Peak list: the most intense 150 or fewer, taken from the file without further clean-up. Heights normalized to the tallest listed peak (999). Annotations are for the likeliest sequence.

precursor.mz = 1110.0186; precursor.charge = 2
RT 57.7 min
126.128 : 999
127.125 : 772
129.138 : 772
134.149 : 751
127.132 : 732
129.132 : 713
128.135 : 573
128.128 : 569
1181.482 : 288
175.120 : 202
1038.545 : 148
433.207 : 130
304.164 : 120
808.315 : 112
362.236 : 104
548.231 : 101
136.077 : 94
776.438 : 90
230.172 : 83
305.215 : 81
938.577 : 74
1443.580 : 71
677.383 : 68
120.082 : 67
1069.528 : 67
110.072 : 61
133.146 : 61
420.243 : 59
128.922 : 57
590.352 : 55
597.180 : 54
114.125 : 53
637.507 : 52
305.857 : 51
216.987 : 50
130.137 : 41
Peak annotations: 175.120 -> y1 +R, 304.164 -> y2 +E, 433.207 -> y3 +E, 548.231 -> y4 +D, 808.315 -> y6 +ME, 1181.482 -> y9 +IME, 1443.580 -> y11 +FD, 362.236 -> b1 +(tmtpro)-G, 590.352 -> b3 +VE, 677.383 -> b4 +S, 776.438 -> b5 +V, 1038.545 -> b7 +FD, 120.082 -> imm F, 305.215 -> tag ion, 126.128 -> reporter ion, 127.125 -> reporter ion, 127.132 -> reporter ion, 128.128 -> reporter ion, 128.135 -> reporter ion, 129.132 -> reporter ion, 129.138 -> reporter ion, 130.137 -> reporter ion, 133.146 -> reporter ion, 134.149 -> reporter ion
Plausible peptides:
  (tmtpro)-GVESVFDIMEMEDEER 0.99
Monoisotopic mass: 2218.0094 Da
Mass error: +5.9 ppm
Backbone bonds with an ion: 10 of 15
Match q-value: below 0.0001
Precursor neutral mass: 2218.023 Da
Residues whose order the peaks leave open: V2-E3, F6-D7, I8-E10, M11-E12

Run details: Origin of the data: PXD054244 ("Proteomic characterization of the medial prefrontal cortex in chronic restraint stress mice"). Origin (species): Mus musculus. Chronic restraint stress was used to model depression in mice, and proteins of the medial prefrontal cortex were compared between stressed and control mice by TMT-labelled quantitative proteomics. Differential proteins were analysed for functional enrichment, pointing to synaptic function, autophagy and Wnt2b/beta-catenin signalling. Recorded for this sample: material: medial prefrontal cortex. Protein digestion was performed with trypsin. Instrument = Orbitrap Fusion Lumos.